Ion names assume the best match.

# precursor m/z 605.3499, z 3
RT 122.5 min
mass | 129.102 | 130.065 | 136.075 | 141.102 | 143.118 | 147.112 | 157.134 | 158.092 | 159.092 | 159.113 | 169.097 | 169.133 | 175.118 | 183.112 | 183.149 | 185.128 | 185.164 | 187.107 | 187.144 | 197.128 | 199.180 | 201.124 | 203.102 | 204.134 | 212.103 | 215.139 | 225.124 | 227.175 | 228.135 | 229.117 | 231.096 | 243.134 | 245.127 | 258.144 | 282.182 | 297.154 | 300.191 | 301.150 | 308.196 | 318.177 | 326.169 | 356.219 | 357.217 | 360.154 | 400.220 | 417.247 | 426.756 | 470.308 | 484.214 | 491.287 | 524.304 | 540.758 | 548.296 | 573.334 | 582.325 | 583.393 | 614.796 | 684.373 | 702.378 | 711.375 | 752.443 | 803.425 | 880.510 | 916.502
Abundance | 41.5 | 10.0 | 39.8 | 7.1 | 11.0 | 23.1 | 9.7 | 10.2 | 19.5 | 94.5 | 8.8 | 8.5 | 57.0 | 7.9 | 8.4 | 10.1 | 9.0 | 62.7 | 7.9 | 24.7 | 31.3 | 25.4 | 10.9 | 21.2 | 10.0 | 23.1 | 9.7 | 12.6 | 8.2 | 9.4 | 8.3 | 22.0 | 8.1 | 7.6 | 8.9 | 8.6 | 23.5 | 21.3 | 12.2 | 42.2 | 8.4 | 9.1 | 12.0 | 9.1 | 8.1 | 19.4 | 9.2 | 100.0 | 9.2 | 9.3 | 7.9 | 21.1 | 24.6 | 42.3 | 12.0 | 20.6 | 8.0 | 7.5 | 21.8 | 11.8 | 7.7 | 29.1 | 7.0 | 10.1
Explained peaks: 147.11 = y1, 204.13 = y2, 318.18 = y3, 417.25 = y4, 573.33 = y6, 702.38 = y7, 803.43 = y8, 916.50 = y9, 187.11 = b2, 300.19 = b3, 129.10 = y1-H2O, 301.15 = y3-NH3, 400.22 = y4-NH3, 684.37 = y7-H2O, 169.10 = b2-H2O, 282.18 = b3-H2O, 524.30 = b5-H2O, 880.51 = b9-H2O, 159.11 = a2, 356.22 = LLE internal
Ranking:
1. SVLLELTAALTEGVVNGK (high)
Modified residues: none | Molecular formula: C80H140N20O27 | Monoisotopic mass: 1813.0197 Da | Cleavages seen: 10 of 17 | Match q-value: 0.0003 | Protein's organism: Homo sapiens | Order taken from the database: S1-V2, L4-A9, G13-V14

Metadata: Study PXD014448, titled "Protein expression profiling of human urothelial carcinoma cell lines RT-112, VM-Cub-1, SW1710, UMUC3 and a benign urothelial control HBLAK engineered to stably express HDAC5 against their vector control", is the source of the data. Taxonomy: Homo sapiens. Recorded for this sample: strain: UM-UC-3; material: cultured cells; genotype: HDAC5 overexpression (lentiviral); health: urothelial carcinoma; medium: DMEM GlutaMAX with 10% fetal calf serum. Digestion: trypsin. Fragmentation by HCD; spectra measured on Q Exactive.